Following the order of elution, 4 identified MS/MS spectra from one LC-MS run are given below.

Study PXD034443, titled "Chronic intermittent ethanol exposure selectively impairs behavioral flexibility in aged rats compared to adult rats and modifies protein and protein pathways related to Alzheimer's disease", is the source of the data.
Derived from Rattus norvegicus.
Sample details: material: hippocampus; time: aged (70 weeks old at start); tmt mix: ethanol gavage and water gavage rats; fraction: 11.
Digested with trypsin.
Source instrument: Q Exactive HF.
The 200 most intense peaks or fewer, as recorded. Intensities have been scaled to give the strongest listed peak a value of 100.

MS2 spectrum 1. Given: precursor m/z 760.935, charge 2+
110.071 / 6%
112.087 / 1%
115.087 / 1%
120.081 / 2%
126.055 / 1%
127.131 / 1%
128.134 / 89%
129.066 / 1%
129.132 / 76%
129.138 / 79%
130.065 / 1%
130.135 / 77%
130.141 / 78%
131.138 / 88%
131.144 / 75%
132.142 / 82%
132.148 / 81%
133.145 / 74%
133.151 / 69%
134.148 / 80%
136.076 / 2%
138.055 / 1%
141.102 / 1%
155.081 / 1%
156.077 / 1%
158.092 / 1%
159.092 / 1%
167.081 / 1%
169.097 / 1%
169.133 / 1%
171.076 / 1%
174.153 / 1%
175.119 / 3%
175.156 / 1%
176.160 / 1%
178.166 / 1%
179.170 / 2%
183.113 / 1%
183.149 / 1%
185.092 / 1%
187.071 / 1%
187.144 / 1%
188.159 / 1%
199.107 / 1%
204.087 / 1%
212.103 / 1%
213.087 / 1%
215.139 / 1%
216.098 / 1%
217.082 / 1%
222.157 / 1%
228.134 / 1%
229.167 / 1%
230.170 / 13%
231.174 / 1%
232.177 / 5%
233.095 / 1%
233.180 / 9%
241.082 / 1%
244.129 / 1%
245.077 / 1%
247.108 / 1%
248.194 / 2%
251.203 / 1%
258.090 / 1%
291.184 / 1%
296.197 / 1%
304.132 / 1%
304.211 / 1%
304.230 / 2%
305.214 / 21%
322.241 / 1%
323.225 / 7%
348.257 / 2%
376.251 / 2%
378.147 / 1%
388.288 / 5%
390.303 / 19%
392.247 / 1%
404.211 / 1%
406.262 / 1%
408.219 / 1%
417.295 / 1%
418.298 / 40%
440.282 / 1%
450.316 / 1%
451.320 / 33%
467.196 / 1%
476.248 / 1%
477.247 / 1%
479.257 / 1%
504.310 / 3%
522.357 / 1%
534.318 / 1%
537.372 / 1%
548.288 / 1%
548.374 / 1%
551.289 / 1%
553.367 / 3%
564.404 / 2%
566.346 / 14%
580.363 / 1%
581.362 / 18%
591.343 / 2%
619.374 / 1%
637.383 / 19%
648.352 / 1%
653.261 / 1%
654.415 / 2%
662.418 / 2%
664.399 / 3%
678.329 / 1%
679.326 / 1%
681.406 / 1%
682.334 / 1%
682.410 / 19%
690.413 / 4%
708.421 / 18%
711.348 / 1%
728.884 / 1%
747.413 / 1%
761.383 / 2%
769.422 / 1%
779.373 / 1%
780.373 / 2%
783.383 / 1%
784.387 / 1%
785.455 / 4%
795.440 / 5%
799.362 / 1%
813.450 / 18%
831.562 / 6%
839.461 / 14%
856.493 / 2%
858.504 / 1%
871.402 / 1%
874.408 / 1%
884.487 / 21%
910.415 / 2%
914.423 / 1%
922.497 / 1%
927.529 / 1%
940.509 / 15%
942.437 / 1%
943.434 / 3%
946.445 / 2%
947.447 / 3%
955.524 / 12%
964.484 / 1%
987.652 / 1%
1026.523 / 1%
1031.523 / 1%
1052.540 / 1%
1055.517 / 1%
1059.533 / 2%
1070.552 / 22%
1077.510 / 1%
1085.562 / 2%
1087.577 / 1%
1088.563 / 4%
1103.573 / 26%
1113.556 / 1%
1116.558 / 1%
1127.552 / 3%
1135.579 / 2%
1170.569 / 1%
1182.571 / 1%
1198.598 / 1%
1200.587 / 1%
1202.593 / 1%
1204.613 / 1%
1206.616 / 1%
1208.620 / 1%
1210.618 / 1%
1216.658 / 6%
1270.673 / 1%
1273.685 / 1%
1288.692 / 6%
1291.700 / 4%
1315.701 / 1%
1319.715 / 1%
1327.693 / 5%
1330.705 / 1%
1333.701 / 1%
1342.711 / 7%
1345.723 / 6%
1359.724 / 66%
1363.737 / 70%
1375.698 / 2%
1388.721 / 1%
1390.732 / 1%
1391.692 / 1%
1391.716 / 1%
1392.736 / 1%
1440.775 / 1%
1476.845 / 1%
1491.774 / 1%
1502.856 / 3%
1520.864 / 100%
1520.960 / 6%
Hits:
- [TMTpro]-IYTMAADK[TMTpro] 0.99
Formula: C56[13C]14H115N11[15N]4O19S; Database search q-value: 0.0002
Identified fragments: reporter ion (127.131), reporter ion (128.134), reporter ion (129.132), reporter ion (129.138), reporter ion (130.135), reporter ion (130.141), reporter ion (131.138), reporter ion (131.144), reporter ion (132.142), reporter ion (132.148), reporter ion (133.145), reporter ion (133.151), reporter ion (134.148), immonium Y (136.076), AD internal (187.071), TM internal (233.095), TMA internal (304.132), tag ion (305.214), a_1+ (390.303), b_1+ (418.298), y_1+ (451.320), YTMA internal (467.196), a_2+ (553.367), y_2+ (566.346), b_2+ (581.362), y_3-H2O+ (619.374), y_3+ (637.383), a_3+ (654.415), b_3-H2O+ (664.399), b_3+ (682.410), y_4-H2O+ (690.413), y_4+ (708.421), a_4+ (785.455), b_4-H2O+ (795.440), b_4+ (813.450), y_5+ (839.461), a_5+ (856.493), b_5+ (884.487), y_6-H2O+ (922.497), a_6+ (927.529), y_6+ (940.509), b_6+ (955.524), b_7-H2O+ (1052.540), b_7+ (1070.552), y_7-H2O+ (1085.562), y_7+ (1103.573), parent+ (1520.864)

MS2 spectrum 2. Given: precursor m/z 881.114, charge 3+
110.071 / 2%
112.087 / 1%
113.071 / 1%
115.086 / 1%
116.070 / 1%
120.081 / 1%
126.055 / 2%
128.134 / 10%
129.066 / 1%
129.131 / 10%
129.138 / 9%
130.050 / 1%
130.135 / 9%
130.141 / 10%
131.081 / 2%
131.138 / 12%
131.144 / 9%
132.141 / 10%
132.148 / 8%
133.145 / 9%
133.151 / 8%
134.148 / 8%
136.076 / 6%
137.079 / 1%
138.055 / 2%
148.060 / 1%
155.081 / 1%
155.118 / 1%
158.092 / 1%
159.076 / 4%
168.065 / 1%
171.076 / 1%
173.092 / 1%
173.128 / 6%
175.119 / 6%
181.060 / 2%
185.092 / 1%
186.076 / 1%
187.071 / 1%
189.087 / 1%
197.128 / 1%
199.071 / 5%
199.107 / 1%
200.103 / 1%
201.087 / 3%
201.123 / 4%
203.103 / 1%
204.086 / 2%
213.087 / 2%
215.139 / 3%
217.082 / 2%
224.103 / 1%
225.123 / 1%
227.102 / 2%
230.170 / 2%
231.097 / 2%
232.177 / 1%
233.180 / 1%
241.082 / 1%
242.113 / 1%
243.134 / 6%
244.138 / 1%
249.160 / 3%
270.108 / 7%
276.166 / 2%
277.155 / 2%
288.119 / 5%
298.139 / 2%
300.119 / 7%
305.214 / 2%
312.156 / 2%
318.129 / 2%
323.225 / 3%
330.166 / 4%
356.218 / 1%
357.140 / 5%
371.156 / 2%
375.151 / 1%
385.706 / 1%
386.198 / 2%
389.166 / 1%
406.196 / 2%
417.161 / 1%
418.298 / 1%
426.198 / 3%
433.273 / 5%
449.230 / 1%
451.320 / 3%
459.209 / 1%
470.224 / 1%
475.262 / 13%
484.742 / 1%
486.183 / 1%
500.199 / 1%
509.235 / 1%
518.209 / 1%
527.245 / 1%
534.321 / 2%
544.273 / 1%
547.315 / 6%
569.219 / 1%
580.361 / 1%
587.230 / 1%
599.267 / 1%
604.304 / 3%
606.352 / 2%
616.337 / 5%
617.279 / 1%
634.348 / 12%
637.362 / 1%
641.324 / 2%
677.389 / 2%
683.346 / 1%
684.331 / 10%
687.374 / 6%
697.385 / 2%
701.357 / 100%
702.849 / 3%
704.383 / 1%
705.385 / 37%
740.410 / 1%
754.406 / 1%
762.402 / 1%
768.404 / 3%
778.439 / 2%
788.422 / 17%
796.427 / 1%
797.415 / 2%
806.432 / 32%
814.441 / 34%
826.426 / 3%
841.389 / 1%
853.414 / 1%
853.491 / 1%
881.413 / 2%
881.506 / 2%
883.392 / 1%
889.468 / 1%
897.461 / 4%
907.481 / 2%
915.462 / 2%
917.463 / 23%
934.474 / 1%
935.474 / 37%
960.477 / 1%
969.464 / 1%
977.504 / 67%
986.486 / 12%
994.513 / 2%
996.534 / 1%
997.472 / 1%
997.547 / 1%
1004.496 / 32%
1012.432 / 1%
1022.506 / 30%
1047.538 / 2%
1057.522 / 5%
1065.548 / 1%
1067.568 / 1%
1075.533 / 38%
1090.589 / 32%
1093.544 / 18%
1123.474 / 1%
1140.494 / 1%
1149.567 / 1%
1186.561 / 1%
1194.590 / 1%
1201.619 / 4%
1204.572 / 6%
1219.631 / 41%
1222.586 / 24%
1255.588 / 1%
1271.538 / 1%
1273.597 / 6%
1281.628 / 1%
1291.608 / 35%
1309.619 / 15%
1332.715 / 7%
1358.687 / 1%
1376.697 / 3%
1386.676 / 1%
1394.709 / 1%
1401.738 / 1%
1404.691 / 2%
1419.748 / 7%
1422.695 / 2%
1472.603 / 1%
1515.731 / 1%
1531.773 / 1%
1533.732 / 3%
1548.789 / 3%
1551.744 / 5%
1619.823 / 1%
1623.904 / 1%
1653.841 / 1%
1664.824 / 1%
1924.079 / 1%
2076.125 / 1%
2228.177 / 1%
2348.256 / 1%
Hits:
- [TMTpro]-QNSATESAESIEIYIPEAQTR 0.99
Formula: C106[13C]7H182N28[15N]2O42; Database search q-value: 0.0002; Protein: Disks large-associated protein 1 (Dlgap1, P97836); Protein's organism: Rattus norvegicus
Identified fragments: immonium R-NH3 (112.087), reporter ion (128.134), reporter ion (129.131), reporter ion (129.138), reporter ion (130.135), reporter ion (130.141), SA-CO internal (131.081), reporter ion (131.138), reporter ion (131.144), reporter ion (132.141), reporter ion (132.148), reporter ion (133.145), reporter ion (133.151), reporter ion (134.148), immonium Y (136.076), immonium Y iso1 (137.079), AT-H2O internal (155.081), y_1-NH3+ (158.092), SA internal (159.076), AT internal (173.092), SI-CO internal (173.128), y_1+ (175.119), ES-CO internal (189.087), ES-H2O internal (199.071), PE-CO internal (199.107), AQ internal (200.103), AE internal (201.087), SI internal (201.123), TE-CO internal (203.103), TE-H2O internal (213.087), IE-CO internal (215.139), ES internal (217.082), IE-H2O internal (225.123), PE internal (227.102), TE internal (231.097), IE internal (243.134), IE internal iso1 (244.138), IY-CO internal (249.160), ESA-H2O internal (270.108), y_2+ (276.166), IY internal (277.155), ESA internal (288.119), PEA internal (298.139), TES-H2O internal (300.119), tag ion (305.214), ESI-H2O internal (312.156), TES internal (318.129), ESI internal (330.166), IEI internal (356.218), SAES internal (375.151), SATE internal (389.166), EIY internal (406.196), ESAE internal (417.161), PEAQ internal (426.198), b_1+ (433.273), ESIE internal (459.209), y_4+ (475.262), PEAQT internal (527.245), b_2+ (547.315), y_5+ (604.304), a_3+ (606.352), b_3-H2O+ (616.337), b_3+ (634.348), a_4+ (677.389), y_6-H2O+ (683.346), y_6-NH3+ (684.331), b_4-H2O+ (687.374), y_6+ (701.357), b_4+ (705.385), a_5+ (778.439), b_5-H2O+ (788.422), y_7-H2O+ (796.427), y_7-NH3+ (797.415), b_5+ (806.432), y_7+ (814.441), a_6+ (907.481), b_6-H2O+ (917.463), b_6+ (935.474), y_8-NH3+ (960.477), y_8+ (977.504), a_7+ (994.513), y_18++ (1004.496), b_7+ (1022.506), a_8+ (1065.548), b_8-H2O+ (1075.533), y_9+ (1090.589), b_8+ (1093.544), a_9+ (1194.590), y_10-H2O+ (1201.619), b_9-H2O+ (1204.572), y_10+ (1219.631), b_9+ (1222.586), a_10+ (1281.628), b_10-H2O+ (1291.608), b_10+ (1309.619), y_11+ (1332.715), a_11+ (1394.709), y_12-H2O+ (1401.738), b_11-H2O+ (1404.691), y_12+ (1419.748), b_11+ (1422.695), y_13-NH3+ (1531.773), b_12-H2O+ (1533.732), y_13+ (1548.789), b_12+ (1551.744), y_14+ (1619.823), b_13+ (1664.824)

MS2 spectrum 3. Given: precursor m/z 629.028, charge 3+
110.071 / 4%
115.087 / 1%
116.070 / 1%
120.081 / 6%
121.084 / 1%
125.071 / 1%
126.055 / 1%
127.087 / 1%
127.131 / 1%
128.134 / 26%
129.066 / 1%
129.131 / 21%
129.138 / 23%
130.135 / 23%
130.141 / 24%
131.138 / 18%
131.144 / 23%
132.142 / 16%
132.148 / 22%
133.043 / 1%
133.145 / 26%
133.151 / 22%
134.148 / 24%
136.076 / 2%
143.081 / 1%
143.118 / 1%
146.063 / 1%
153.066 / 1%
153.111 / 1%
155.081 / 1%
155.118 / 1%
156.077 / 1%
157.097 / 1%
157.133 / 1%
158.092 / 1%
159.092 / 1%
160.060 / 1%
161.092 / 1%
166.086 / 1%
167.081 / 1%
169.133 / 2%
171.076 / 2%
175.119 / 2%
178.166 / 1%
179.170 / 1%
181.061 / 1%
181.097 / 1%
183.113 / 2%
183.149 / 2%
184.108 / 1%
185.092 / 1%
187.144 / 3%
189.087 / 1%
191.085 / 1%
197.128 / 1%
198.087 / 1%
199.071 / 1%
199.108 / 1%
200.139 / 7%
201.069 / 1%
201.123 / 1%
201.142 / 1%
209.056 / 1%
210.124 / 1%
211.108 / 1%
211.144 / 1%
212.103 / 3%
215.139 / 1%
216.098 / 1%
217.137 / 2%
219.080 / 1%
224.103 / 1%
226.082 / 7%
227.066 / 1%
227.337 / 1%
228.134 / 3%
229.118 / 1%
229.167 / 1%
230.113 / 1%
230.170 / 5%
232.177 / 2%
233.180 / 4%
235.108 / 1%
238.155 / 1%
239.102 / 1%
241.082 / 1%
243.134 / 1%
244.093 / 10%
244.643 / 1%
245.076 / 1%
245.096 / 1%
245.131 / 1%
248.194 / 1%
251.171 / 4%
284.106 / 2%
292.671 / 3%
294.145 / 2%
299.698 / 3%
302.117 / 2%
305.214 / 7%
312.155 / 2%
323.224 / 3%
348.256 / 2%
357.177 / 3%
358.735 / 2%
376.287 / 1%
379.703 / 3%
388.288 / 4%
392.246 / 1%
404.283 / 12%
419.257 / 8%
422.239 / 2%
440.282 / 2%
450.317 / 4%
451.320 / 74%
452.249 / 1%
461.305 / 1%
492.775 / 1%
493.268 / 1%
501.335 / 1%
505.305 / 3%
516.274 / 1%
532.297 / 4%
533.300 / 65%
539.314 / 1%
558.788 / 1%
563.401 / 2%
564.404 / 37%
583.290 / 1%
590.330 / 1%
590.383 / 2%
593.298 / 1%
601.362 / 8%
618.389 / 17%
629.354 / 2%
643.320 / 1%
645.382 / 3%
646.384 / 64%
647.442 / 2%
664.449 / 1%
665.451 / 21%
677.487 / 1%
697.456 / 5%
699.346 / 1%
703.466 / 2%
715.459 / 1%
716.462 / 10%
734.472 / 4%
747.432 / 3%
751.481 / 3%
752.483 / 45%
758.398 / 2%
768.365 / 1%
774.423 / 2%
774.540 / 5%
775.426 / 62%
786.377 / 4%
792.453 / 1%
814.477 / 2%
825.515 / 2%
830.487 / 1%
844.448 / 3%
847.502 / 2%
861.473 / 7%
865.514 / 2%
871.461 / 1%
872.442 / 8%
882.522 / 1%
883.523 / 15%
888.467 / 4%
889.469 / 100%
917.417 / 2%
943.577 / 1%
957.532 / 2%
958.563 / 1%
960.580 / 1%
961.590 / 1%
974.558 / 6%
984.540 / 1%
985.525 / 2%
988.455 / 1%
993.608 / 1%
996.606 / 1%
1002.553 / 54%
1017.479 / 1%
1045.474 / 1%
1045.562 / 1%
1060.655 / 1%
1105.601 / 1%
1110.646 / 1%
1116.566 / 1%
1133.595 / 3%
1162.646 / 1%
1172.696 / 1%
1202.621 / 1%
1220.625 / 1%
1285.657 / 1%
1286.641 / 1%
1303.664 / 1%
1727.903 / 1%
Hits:
- [TMTpro]-NNIENLMSTLK[TMTpro] 0.99
Formula: C69[13C]14H143N17[15N]4O25S; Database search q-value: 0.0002; Protein: Dystonin (Dst, A0A8I5ZQD4); Protein's organism: Rattus norvegicus
Identified fragments: reporter ion (127.131), reporter ion (128.134), reporter ion (129.131), reporter ion (129.138), reporter ion (130.135), reporter ion (130.141), reporter ion (131.138), reporter ion (131.144), reporter ion (132.142), reporter ion (132.148), reporter ion (133.145), reporter ion (133.151), reporter ion (134.148), ST-CO internal (161.092), ST-H2O internal (171.076), TL-CO internal (187.144), ST internal (189.087), MS-CO internal (191.085), TL-H2O internal (197.128), NI-CO internal (200.139), MS-H2O internal (201.069), NI-CO internal iso1 (201.142), TL internal (215.139), EN-CO internal (216.098), LM-CO internal (217.137), MS internal (219.080), EN-H2O internal (226.082), NI internal (228.134), IE internal (243.134), EN internal (244.093), EN internal iso1 (245.096), LM internal (245.131), tag ion (305.214), NIE internal (357.177), b_1+ (419.257), y_1+ (451.320), a_2+ (505.305), b_2-NH3+ (516.274), b_2+ (533.300), y_2+ (564.404), a_3+ (618.389), b_3+ (646.384), y_3-H2O+ (647.442), y_3+ (665.451), y_4-H2O+ (734.472), a_4+ (747.432), y_4+ (752.483), b_4-NH3+ (758.398), b_4+ (775.426), a_5+ (861.473), y_5-H2O+ (865.514), b_5-H2O+ (871.461), b_5-NH3+ (872.442), y_5+ (883.523), b_5+ (889.469), a_6+ (974.558), b_6-H2O+ (984.540), b_6-NH3+ (985.525), y_6+ (996.606), b_6+ (1002.553), a_7+ (1105.601), y_7+ (1110.646), b_7-NH3+ (1116.566), b_7+ (1133.595), b_8-H2O+ (1202.621), b_8+ (1220.625), b_9-H2O+ (1303.664)

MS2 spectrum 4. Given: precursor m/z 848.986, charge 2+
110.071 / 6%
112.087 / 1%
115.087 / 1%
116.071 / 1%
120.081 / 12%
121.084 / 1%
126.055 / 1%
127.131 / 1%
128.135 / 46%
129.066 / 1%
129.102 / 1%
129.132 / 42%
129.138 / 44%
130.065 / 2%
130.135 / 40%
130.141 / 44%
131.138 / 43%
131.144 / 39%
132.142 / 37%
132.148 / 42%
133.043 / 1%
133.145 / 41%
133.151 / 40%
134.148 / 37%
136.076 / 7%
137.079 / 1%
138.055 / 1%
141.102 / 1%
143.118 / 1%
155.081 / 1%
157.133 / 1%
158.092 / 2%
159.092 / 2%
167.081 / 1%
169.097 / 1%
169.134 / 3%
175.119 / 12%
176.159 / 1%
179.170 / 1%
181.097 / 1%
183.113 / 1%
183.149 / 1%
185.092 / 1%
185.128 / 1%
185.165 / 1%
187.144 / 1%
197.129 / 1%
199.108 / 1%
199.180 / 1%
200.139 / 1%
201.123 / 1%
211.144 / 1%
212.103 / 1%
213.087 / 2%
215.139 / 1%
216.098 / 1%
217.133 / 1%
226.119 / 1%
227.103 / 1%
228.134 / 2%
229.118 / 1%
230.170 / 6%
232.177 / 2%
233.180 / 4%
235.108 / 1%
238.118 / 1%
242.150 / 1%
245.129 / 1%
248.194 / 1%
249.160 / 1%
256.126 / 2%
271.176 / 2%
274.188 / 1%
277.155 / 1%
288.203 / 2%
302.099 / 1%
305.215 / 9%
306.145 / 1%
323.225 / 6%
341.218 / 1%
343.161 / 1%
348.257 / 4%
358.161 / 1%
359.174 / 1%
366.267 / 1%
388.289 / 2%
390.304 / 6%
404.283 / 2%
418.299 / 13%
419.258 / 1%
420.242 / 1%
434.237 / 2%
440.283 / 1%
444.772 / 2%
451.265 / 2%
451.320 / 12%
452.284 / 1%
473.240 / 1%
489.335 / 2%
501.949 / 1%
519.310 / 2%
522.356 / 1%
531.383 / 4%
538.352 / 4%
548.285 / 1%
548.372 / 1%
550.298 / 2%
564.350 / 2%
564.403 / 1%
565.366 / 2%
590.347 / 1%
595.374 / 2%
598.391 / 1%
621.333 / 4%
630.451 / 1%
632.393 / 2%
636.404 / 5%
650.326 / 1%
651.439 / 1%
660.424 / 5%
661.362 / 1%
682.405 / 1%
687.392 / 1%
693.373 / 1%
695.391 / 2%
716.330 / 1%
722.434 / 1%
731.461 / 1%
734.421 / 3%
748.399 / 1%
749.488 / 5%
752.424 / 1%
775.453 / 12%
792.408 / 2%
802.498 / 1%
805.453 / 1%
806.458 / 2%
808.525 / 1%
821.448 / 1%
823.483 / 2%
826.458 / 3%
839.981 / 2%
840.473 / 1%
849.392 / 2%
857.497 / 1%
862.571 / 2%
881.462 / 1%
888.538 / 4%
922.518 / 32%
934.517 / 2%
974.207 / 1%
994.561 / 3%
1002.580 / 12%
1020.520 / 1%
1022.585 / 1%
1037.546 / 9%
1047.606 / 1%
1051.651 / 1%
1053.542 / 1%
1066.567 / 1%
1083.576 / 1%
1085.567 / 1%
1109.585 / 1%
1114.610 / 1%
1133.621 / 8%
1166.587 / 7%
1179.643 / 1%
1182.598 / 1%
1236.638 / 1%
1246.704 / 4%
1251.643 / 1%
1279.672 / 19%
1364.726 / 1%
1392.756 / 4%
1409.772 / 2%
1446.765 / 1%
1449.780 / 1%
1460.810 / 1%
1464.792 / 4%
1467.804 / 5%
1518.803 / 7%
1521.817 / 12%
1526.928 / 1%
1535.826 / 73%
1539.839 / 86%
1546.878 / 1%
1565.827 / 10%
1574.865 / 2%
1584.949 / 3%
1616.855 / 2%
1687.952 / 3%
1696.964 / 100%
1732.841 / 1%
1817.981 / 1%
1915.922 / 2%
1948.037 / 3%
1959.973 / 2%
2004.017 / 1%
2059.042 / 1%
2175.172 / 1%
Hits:
- [TMTpro]-ILEDLNMLYIR 0.99
Formula: C71[13C]7H130N16[15N]2O21S; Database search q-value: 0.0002; Protein: Rhotekin (Rtkn, Q6V7V2); Protein's organism: Rattus norvegicus
Identified fragments: immonium R-NH3 (112.087), reporter ion (127.131), reporter ion (128.135), reporter ion (129.132), reporter ion (129.138), reporter ion (130.135), reporter ion (130.141), reporter ion (131.138), reporter ion (131.144), reporter ion (132.142), reporter ion (132.148), reporter ion (133.145), reporter ion (133.151), reporter ion (134.148), immonium Y (136.076), immonium Y iso1 (137.079), y_1-NH3+ (158.092), y_1+ (175.119), y_2-NH3+ (271.176), y_2+ (288.203), tag ion (305.215), DLN internal (343.161), LED internal (358.161), LNM internal (359.174), a_1+ (390.304), b_1+ (418.299), y_3-NH3+ (434.237), y_3+ (451.265), b_2+ (531.383), y_4+ (564.350), b_3+ (660.424), y_5+ (695.391), b_4+ (775.453), y_6-NH3+ (792.408), parent-H2O++ (839.981), b_5+ (888.538), y_7+ (922.518), b_6+ (1002.580), y_8-NH3+ (1020.520), y_8+ (1037.546), b_7+ (1133.621), y_9+ (1166.587), b_8+ (1246.704), y_10+ (1279.672), b_9+ (1409.772), parent+ (1696.964)